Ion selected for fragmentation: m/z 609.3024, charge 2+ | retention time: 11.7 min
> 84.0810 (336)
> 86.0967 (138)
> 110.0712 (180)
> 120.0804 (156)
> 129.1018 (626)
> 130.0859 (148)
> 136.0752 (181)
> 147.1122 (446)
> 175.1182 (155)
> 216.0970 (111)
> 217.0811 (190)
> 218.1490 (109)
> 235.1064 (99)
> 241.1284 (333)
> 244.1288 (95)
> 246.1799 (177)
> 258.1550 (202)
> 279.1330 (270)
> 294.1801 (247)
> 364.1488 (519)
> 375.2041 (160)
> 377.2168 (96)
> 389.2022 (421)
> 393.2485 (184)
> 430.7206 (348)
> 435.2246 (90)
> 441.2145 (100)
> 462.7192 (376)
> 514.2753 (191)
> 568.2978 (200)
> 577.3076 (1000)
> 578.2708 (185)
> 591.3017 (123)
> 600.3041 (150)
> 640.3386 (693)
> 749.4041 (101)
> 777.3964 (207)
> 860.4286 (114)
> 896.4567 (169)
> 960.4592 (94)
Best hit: TRPVADHM(+15.99)FK (90%)
Elemental formula: C53H84N16O15S | Calculated mass: 1216.6023 Da | Cleavages seen: 5 of 9 | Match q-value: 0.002 | Measured neutral mass: 1216.590 Da | Specificity: one end was not made by the enzyme | Residues whose order the peaks leave open: T1-R2, P3-D6
Fragment ions: 147.1122 is y1+, 294.1801 is y2+, 441.2145 is y3+, 578.2708 is y4+, 960.4592 is y8+, 258.1550 is b2+, 640.3386 is b6+, 777.3964 is b7+, 389.2022 is b7++, 462.7192 is b8++, 129.1018 is y1-H2O+, 130.0859 is y1-NH3+, 377.2168 is y3-CH4SO+, 514.2753 is y4-CH4SO+, 896.4567 is y8-CH4SO+, 241.1284 is b2-NH3+, 860.4286 is b8-CH4SO+, 749.4041 is a7+, 577.3076 is prec-CH4SO++, 600.3041 is prec-H2O++, 84.0810 is immonium K-NH3, 110.0712 is immonium H, 120.0804 is immonium F

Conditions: Digested with trypsin. Acquisition: HCD on Q Exactive Plus.